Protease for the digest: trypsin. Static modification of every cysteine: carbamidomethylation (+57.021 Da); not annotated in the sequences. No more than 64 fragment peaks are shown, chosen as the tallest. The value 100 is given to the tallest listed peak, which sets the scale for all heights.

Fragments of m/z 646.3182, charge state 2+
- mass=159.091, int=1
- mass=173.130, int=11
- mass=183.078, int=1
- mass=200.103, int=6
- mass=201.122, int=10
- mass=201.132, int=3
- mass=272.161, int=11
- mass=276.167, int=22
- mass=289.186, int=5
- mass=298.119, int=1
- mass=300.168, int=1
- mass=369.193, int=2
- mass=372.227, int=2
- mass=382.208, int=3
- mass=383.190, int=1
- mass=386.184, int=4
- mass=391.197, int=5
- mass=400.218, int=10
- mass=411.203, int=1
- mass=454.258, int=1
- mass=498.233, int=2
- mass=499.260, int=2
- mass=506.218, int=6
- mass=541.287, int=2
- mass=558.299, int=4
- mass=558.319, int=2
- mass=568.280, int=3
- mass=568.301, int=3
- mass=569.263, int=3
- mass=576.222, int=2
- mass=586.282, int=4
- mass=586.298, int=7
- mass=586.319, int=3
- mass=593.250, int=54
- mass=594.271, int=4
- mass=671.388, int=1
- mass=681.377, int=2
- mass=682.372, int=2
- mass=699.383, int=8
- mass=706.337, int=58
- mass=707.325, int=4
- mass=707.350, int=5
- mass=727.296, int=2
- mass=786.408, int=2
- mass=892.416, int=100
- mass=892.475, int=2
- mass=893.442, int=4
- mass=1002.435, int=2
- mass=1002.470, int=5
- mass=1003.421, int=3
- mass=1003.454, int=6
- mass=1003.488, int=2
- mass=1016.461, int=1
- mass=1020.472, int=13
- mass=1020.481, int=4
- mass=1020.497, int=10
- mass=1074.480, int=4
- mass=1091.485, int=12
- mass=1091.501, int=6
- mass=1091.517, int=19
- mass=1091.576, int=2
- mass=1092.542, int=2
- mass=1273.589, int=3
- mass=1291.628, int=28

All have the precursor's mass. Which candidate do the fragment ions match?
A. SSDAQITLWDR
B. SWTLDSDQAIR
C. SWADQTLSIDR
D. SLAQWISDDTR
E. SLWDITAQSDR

The answer is SLAQWISDDTR, option D. The b and y ion matches total 1 for A, 0 for B, 1 for C, 15 for D and 3 for E.

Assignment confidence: confident
Identified fragments: 159.091 immonium W, 173.130 a2+, 200.103 int AQ, 201.122 b2+, 272.161 b3+, 276.167 y2+, 300.168 int WI, 372.227 a4+, 382.208 b4-H2O+, 383.190 b4-NH3+, 386.184 int AQW, 391.197 y3+, 400.218 b4+, 506.218 y4+, 568.280 b5-H2O+, 569.263 b5-NH3+, 576.222 y5-NH3+, 586.298 b5+, 593.250 y5+, 671.388 a6+, 681.377 b6-H2O+, 699.383 b6+, 706.337 y6+, 786.408 b7+, 892.416 y7+, 1002.470 y8-H2O+, 1003.454 y8-NH3+, 1016.461 b9+, 1020.472 y8+, 1074.480 y9-NH3+, 1091.517 y9+, 1291.628 prec+